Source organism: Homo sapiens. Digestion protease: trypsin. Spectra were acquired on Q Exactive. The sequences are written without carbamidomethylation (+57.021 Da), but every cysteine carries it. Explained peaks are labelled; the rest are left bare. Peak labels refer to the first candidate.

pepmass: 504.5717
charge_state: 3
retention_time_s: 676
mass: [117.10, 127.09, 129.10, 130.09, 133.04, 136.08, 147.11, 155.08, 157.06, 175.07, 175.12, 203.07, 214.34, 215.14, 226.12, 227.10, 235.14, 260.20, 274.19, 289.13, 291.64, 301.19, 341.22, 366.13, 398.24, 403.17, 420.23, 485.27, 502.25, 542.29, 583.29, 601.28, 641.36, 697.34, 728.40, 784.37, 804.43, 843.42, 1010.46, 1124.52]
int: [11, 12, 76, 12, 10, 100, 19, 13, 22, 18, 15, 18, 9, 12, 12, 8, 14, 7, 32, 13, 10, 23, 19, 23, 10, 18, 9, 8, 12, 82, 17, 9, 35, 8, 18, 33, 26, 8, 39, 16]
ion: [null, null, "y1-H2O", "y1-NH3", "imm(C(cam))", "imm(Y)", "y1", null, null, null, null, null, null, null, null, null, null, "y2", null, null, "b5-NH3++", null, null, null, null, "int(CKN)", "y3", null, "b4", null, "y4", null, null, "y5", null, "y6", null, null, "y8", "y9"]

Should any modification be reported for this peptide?
Modifications to report: none.

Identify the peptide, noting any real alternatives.
VCKNPESNYCLK
How sure: 99%
Not ruled out: nothing close

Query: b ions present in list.
b4.